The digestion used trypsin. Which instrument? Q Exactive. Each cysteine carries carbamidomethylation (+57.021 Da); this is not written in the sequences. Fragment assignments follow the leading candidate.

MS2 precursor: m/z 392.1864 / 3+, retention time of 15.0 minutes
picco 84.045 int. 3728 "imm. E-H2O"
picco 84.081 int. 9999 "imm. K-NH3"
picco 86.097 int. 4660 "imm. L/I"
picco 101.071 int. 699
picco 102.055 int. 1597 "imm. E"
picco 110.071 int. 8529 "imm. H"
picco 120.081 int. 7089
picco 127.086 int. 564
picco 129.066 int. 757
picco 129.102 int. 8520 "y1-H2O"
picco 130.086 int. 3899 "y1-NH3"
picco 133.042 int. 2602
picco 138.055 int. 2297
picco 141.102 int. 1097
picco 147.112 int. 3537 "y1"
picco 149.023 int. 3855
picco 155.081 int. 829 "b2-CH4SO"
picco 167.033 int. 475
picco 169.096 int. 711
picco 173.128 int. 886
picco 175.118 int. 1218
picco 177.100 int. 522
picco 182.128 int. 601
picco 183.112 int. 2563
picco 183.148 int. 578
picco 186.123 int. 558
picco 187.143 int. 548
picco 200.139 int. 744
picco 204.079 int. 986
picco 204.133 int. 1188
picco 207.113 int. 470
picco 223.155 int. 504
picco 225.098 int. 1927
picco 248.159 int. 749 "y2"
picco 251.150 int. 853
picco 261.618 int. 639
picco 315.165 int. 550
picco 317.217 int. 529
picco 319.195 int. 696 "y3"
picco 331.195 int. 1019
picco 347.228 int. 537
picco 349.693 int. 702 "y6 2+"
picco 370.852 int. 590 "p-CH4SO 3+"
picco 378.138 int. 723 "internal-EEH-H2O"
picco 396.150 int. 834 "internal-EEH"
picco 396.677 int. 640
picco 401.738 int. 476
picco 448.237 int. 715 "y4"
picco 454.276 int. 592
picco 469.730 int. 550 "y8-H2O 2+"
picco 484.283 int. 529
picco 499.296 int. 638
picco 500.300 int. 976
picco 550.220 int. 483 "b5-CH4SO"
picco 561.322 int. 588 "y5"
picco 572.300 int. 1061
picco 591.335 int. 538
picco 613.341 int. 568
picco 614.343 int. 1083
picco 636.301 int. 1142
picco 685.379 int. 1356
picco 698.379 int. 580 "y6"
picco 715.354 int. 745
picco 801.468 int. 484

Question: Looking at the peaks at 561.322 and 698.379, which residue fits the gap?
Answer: Measured gap 137.057 versus residue mass 137.059: a match to histidine (H).

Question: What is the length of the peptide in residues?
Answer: The peptide has 10 residues.

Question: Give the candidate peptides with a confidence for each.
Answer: AM[Oxidation]EEHLEATK [confident, 99%]

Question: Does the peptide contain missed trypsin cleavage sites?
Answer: None present.

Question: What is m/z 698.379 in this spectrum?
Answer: At m/z 698.379 the ion is y6, which denotes the last 6 residues (HLEATK), charge 1+.